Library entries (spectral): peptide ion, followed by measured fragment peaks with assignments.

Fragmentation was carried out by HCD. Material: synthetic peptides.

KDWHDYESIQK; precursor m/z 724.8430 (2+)
(111.05, 29)  (121.44, 33)  (129.10, 219)[y1-H2O]  (129.11, 48)  (147.11, 138)[y1]
(147.45, 34)  (176.08, 58)  (244.13, 182)[b2]  (258.14, 116)[y2-NH3]  (275.17, 216)[y2]
(283.43, 64)  (285.79, 61)  (360.02, 60)  (402.20, 63)[a3]  (430.21, 108)[b3]
(441.91, 77)  (465.04, 72)  (475.28, 192)[y4]  (567.26, 235)[b4]  (568.20, 85)
(603.29, 395)  (603.77, 251)  (604.32, 73)[y5]  (621.66, 77)  (648.04, 70)
(651.80, 436)[b10++]  (660.30, 76)  (660.79, 869)[y10++]  (676.39, 136)  (677.26, 63)
(682.28, 237)[b5]  (683.30, 97)  (691.81, 64)  (692.32, 308)  (696.83, 71)
(702.83, 97)  (707.32, 140)  (715.31, 158)  (715.84, 936)[p-H2O++]  (716.34, 999)[p-NH3++]
(716.83, 395)  (718.33, 87)  (740.76, 72)  (749.86, 83)  (767.38, 253)[y6]
(845.35, 68)[b6]  (852.62, 63)  (882.41, 236)[y7]  (886.27, 69)  (966.12, 62)
(974.38, 168)[b7]  (980.30, 69)  (1019.44, 156)  (1020.48, 81)  (1059.93, 60)
(1061.43, 74)[b8]  (1174.51, 266)[b9]  (1175.50, 125)  (1205.54, 264)[y9]  (1302.56, 208)[b10]
(1303.54, 130)[y10-NH3]  (1320.56, 161)[y10]  (1321.59, 101)  (1434.61, 67)
Confidence: 99%

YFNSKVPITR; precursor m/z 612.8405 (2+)
(120.08, 54)[F immonium]  (129.10, 60)  (136.08, 135)[Y immonium]  (147.11, 11)  (147.42, 13)
(175.12, 91)[y1]  (202.08, 33)[internal NS]  (216.13, 23)[internal SK]  (218.11, 16)  (233.17, 59)
(244.17, 27)  (249.16, 26)  (259.14, 13)[y2-NH3]  (261.16, 31)  (262.12, 24)[internal FN]
(276.17, 35)[y2]  (277.15, 11)  (283.14, 454)[a2]  (300.19, 18)  (311.14, 306)[b2]
(312.17, 14)[internal NSK-H2O]  (313.15, 41)  (313.22, 15)  (330.18, 61)[internal NSK]  (339.20, 18)
(345.21, 10)  (349.15, 13)[internal FNS]  (353.11, 16)  (362.21, 12)  (369.21, 25)
(377.15, 15)  (389.25, 15)[y3]  (395.23, 36)  (400.75, 29)[y7++]  (412.22, 14)
(425.18, 179)[b3]  (428.25, 118)  (429.25, 52)[internal NSKV]  (448.77, 32)[y8-H2O++]  (449.26, 76)[y8-NH3++]
(457.77, 917)[y8++]  (467.19, 36)  (469.28, 21)[y4-NH3]  (477.25, 11)[internal FNSK]  (484.22, 26)[a4]
(486.30, 999)[y4]  (488.25, 19)  (494.21, 38)[b4-H2O]  (506.26, 30)  (512.21, 160)[b4]
(513.79, 11)  (515.28, 15)  (522.30, 21)[y9-H2O++]  (522.79, 31)[y9-NH3++]  (523.29, 40)[y9-NH3++ isotope]
(531.31, 440)[y9++]  (536.79, 46)  (550.22, 28)  (556.24, 21)  (559.23, 15)
(559.32, 12)  (559.82, 17)  (584.30, 18)  (585.37, 687)[y5]  (590.83, 23)
(594.36, 24)  (594.83, 13)  (595.32, 103)  (603.27, 14)  (603.79, 14)
(603.84, 409)[p-H2O++]  (604.33, 529)[p-NH3++]  (605.27, 16)  (608.56, 13)  (608.62, 13)
(617.11, 17)  (622.30, 41)[b5-H2O]  (623.28, 61)[b5-NH3]  (640.31, 191)[b5]  (711.38, 23)[a6]
(713.47, 300)[y6]  (721.37, 84)[b6-H2O]  (739.38, 412)[b6]  (776.25, 10)  (782.49, 15)[y7-H2O]
(783.47, 11)[y7-NH3]  (800.41, 12)  (800.50, 322)[y7]  (842.43, 34)  (849.38, 27)
(897.52, 91)[y8-NH3]  (914.54, 457)[y8]  (949.42, 14)  (949.52, 16)[b8]  (964.41, 83)
(1032.55, 12)[b9-H2O]  (1044.59, 14)[y9-NH3]  (1050.57, 32)[b9]  (1061.61, 14)[y9]  (1111.47, 21)
Confidence: 99%